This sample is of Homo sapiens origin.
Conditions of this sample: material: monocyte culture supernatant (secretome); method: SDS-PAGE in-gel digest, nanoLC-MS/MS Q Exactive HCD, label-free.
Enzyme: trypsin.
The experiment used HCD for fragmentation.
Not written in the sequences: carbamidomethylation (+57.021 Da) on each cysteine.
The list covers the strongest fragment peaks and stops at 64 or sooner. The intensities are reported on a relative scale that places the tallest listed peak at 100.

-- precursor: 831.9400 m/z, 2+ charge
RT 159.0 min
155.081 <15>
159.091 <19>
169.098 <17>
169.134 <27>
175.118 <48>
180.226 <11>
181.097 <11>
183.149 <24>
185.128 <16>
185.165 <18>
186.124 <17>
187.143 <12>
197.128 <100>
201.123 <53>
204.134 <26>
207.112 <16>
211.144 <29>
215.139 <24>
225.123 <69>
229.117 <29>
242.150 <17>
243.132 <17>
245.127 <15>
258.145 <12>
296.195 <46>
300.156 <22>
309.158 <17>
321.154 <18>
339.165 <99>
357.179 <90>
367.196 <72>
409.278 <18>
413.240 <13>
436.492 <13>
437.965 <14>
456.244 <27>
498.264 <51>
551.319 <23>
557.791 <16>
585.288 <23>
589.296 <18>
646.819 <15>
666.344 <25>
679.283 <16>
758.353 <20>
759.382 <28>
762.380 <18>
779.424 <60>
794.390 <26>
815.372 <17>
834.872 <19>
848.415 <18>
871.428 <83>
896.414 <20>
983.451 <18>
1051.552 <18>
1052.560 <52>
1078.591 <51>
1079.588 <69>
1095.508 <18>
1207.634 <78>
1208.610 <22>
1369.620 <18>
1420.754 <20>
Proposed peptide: [Acetyl]-VTNVEWLLDALYGK
Conf.: very strong, 99%
Next best: n/a
Formula: C78H119N17O23 | Precursor mass error: -0.6 ppm | Share of listed intensity explained: 40% | Protein match: Apoptosis-associated speck-like protein containing a CARD (PYCARD, Q9ULZ3) | Measured neutral mass: 1661.865 Da
Peak labels: imm(W) (159.09); y2-H2O (186.12); y2 (204.13); a2 (215.14); b2-H2O (225.12); b2 (243.13); internal LDA (300.16); b3-H2O (339.17); b3 (357.18); y3 (367.20); internal LLDA (413.24); b4 (456.24); y5 (551.32); b5 (585.29); y6 (666.34); y7 (779.42); y9 (1078.59); y10 (1207.63); y12 (1420.75)